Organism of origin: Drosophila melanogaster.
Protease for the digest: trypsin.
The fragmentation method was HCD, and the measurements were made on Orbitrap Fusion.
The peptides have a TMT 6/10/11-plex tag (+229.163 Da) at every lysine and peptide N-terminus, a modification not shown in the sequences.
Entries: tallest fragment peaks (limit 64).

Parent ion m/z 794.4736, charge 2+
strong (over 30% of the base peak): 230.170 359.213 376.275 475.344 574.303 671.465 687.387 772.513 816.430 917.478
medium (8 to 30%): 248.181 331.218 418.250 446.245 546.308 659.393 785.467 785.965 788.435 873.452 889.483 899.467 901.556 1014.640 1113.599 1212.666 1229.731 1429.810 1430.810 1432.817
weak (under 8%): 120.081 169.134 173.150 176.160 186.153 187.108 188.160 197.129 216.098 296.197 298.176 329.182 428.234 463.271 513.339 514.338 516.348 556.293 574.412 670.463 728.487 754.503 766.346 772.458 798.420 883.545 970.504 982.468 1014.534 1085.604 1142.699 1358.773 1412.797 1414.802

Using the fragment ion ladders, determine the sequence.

The precursor appears at m/z 794.4736 with charge 2+; its neutral mass is 1586.933 Da.

y series, C-terminal residue first, counted from water plus a proton (19.018):
y1 376.275: +357.257 = K(+229.16)
y2 475.344: +99.069 = V
y3 574.412: +99.068 = V
y4 671.465: +97.053 = P
y5 772.513: +101.048 = T
y6 901.556: +129.043 = E
y7 1014.640: +113.084 = L/I
y8 1142.699: +128.059 = Q
y9 1229.731: +87.032 = S
From the final y ion to the full peptide (MH+): 358.21 = E with the terminal +229.16

Series: b; read from: N-terminus; start: a proton (1.007):
b1 359.213: +358.206 = E with the terminal +229.16
b2 446.245: +87.032 = S
b3 574.303: +128.058 = Q
b4 687.387: +113.084 = L/I
b5 816.430: +129.043 = E
b6 917.478: +101.048 = T
b7 1014.534: +97.056 = P
b8 1113.599: +99.065 = V
b9 1212.666: +99.067 = V
Difference between MH+ less water and the last b ion: 357.26 = K(+229.16)

Spectrum assigned to ESQLETPVVK (calc. 1586.929 Da). The mass differences alone cannot distinguish L from I.

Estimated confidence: 99%
Peak labels: 169.13 [int(PV-CO)], 197.13 [int(PV)], 216.10 [int(SQ)], 230.17 [cleaved tag], 296.20 [int(PVV)], 298.18 [int(TPV)], 329.18 [int(SQL)], 331.22 [a1], 359.21 [b1], 376.28 [y1], 418.25 [a2], 428.23 [b2-H2O], 446.25 [b2], 475.34 [y2], 546.31 [a3], 556.29 [b3-H2O], 574.30 [b3], 574.41 [y3], 659.39 [a4], 671.47 [y4], 687.39 [b4], 754.50 [y5-H2O], 772.51 [y5], 785.47 [p-H2O(2+)], 785.97 [p-NH3(2+)], 788.44 [a5], 798.42 [b5-H2O], 816.43 [b5], 883.55 [y6-H2O], 889.48 [a6], 899.47 [b6-H2O], 901.56 [y6], 917.48 [b6], 1014.53 [b7], 1014.64 [y7], 1085.60 [a8], 1113.60 [b8], 1142.70 [y8], 1212.67 [b9], 1229.73 [y9]